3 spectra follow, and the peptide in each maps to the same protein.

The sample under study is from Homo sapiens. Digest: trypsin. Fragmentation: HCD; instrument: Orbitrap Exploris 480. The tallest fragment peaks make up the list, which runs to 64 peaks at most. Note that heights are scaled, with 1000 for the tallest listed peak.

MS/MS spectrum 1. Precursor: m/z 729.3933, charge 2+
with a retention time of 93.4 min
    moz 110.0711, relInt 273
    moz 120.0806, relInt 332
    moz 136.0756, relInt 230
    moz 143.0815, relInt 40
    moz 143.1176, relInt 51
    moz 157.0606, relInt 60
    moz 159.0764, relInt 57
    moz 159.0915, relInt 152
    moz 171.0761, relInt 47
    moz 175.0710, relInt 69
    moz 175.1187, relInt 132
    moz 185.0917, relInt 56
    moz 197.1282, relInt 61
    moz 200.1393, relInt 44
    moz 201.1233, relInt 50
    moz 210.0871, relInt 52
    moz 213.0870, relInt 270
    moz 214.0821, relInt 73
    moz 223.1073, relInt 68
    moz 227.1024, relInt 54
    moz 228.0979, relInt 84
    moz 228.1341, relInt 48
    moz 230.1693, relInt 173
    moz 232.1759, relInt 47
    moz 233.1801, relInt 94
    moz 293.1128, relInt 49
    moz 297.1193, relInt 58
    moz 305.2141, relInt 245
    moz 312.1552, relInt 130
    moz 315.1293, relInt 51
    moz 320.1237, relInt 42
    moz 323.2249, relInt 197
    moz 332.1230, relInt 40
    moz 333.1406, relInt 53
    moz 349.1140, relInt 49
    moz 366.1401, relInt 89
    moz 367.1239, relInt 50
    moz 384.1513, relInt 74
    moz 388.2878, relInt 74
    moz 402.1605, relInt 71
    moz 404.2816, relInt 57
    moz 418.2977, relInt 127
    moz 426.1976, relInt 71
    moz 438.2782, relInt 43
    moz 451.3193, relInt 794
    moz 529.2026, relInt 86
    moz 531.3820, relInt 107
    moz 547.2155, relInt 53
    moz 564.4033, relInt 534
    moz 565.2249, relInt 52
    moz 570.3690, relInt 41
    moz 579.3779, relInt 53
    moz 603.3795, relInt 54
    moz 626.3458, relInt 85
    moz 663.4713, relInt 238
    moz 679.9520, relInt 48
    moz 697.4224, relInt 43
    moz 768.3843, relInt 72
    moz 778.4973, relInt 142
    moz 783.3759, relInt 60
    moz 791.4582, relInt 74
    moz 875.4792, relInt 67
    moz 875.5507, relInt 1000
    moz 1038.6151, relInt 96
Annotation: 451.32 [y(1)], 564.40 [y(2)], 663.47 [y(3)], 778.50 [y(4)], 875.55 [y(5)], 438.28 [y(5)++], 1038.62 [y(6)], 175.07 [b(2)], 333.14 [b(4)], 157.06 [b(2)-H2O], 214.08 [b(3)-H2O], 315.13 [b(4)-H2O], 402.16 [b(5)-H2O], 565.22 [b(6)-H2O], 159.08 [internal-GT], 185.09 [internal-PD-CO], 213.09 [internal-PD], 312.16 [internal-PDV], 136.08 [imm(Y)], 305.21 [cleaved tag]
Putative peptide: SSGTSYPDVLK(+304.21)
Probability: 99%

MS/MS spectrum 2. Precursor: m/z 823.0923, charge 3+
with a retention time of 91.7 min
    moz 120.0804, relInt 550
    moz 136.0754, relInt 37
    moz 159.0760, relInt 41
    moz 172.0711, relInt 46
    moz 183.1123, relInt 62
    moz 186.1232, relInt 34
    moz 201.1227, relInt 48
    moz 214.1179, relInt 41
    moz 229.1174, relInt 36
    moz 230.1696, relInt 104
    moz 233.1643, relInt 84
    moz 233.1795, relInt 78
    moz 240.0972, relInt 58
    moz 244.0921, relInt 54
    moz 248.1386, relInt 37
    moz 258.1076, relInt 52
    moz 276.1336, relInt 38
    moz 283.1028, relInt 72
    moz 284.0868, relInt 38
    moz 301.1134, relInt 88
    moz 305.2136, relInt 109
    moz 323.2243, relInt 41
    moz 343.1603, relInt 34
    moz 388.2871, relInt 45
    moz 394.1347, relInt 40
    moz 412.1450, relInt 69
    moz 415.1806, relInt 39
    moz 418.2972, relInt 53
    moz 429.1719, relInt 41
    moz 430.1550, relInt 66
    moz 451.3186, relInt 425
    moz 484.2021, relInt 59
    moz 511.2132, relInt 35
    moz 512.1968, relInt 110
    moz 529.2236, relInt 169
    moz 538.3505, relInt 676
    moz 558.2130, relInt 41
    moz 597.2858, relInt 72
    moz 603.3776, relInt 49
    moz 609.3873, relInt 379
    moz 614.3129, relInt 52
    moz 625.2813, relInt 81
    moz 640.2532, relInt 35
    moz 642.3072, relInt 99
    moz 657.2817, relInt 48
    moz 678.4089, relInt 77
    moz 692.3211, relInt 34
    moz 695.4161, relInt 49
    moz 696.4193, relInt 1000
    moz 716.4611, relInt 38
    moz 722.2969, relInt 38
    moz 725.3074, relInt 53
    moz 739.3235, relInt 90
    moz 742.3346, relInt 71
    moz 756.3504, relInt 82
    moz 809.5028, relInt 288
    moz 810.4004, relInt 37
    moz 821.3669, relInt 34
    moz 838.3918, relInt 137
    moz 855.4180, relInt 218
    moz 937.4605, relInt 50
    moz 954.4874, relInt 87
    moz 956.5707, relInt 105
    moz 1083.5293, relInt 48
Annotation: 451.32 [y(1)], 538.35 [y(2)], 609.39 [y(3)], 696.42 [y(4)], 809.50 [y(5)], 956.57 [y(6)], 415.18 [b(4)], 529.22 [b(5)], 642.31 [b(6)], 756.35 [b(7)], 855.42 [b(8)], 954.49 [b(9)], 1083.53 [b(10)], 678.41 [y(4)-H2O], 511.21 [b(5)-H2O], 512.20 [b(5)-NH3], 625.28 [b(6)-NH3], 739.32 [b(7)-NH3], 838.39 [b(8)-NH3], 937.46 [b(9)-NH3], 614.31 [a(6)], 159.08 [internal-SA], 172.07 [internal-GN], 183.11 [internal-IS-H2O], 186.12 [internal-NV-CO], 201.12 [internal-IS], 214.12 [internal-NV], 229.12 [internal-VE], 240.10 [internal-EQ-H2O], 244.09 [internal-NE], 248.14 [internal-QF-CO], 258.11 [internal-EQ], 276.13 [internal-QF], 283.10 [internal-EGN-H2O], 301.11 [internal-EGN], 343.16 [internal-DNI], 429.17 [internal-GNEQ], 430.16 [internal-EGNE], 120.08 [imm(F)], 305.21 [cleaved tag]
Putative peptide: LGEDNINVVEGNEQFISASK(+304.21)
Probability: 99%

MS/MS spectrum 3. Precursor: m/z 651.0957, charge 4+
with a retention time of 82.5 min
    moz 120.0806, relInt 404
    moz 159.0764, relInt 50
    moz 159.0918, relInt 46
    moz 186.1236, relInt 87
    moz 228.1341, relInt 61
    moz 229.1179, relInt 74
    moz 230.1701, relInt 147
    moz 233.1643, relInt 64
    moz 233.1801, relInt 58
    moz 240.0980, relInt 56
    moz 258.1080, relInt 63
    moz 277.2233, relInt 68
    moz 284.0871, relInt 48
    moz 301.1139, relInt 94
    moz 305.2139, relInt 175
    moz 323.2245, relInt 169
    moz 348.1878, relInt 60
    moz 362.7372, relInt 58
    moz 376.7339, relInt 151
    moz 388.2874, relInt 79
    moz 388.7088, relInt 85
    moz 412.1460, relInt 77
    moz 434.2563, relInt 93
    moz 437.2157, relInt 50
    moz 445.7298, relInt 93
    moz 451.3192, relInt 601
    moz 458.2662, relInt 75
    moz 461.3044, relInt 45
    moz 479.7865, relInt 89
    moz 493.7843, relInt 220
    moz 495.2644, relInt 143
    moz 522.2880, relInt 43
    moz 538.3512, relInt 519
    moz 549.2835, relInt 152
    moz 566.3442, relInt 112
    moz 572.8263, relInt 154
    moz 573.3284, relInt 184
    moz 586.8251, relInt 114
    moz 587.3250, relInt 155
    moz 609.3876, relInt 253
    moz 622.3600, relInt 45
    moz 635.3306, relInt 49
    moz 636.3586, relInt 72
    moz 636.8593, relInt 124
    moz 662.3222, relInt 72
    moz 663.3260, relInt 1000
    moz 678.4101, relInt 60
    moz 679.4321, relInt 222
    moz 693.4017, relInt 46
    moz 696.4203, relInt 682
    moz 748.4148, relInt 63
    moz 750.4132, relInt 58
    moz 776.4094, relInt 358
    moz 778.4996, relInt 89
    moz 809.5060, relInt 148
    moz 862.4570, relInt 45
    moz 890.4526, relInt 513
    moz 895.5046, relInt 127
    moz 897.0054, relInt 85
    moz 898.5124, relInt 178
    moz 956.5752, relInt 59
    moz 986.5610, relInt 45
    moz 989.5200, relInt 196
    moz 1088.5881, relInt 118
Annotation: 451.32 [y(1)], 538.35 [y(2)], 609.39 [y(3)], 696.42 [y(4)], 809.51 [y(5)], 956.58 [y(6)], 434.26 [b(1)], 549.28 [b(2)], 663.33 [b(3)], 776.41 [b(4)], 890.45 [b(5)], 989.52 [b(6)], 1088.59 [b(7)], 678.41 [y(4)-H2O], 635.33 [a(3)], 748.41 [a(4)], 862.46 [a(5)], 159.08 [internal-SA], 228.13 [internal-NI], 229.12 [internal-VE], 240.10 [internal-EQ-H2O], 258.11 [internal-EQ], 301.11 [internal-EGN], 120.08 [imm(F)], 305.21 [cleaved tag]
Putative peptide: (+304.21)-EDNINVVEGNEQFISASK(+304.21)
Probability: 99%

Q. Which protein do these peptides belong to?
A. Serine protease 1 (PRSS1, P00760, Bos taurus).

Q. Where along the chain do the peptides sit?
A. LGEDNINVVEGNEQFISASK (73-92), EDNINVVEGNEQFISASK (75-92), SSGTSYPDVLK (149-159).

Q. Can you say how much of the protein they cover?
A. 31 of 246 residues, which is 13%.